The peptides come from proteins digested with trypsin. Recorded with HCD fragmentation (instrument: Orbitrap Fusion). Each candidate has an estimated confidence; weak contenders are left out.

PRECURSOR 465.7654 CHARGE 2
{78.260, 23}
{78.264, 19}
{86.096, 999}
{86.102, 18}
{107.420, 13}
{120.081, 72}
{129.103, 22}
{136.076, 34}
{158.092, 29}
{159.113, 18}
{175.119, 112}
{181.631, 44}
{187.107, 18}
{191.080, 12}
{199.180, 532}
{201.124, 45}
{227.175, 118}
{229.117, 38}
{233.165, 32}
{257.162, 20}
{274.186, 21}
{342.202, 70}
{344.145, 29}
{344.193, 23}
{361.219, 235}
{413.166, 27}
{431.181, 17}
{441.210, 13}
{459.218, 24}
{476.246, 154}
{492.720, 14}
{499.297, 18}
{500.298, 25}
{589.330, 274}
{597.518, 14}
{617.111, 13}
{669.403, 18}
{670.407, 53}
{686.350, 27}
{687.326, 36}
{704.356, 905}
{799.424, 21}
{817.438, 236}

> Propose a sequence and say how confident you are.
LLDLDSVR (firm)

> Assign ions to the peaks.
86.10 Imm-L/I | 704.36 y6 | 199.18 a2 | 589.33 y5 | 817.44 y7 | 361.22 y3 | 476.25 y4 | 227.18 b2 | 175.12 y1 | 342.20 b3 | 201.12 int LD-CO | 229.12 int LD | 687.33 y6-NH3 | 158.09 y1-NH3 | 344.15 int DLD | 686.35 y6-H2O | 459.22 y4-NH3 | 344.19 y3-NH3 | 799.42 y7-H2O | 274.19 y2 | 257.16 y2-NH3 | 159.11 int SV-CO | 187.11 int SV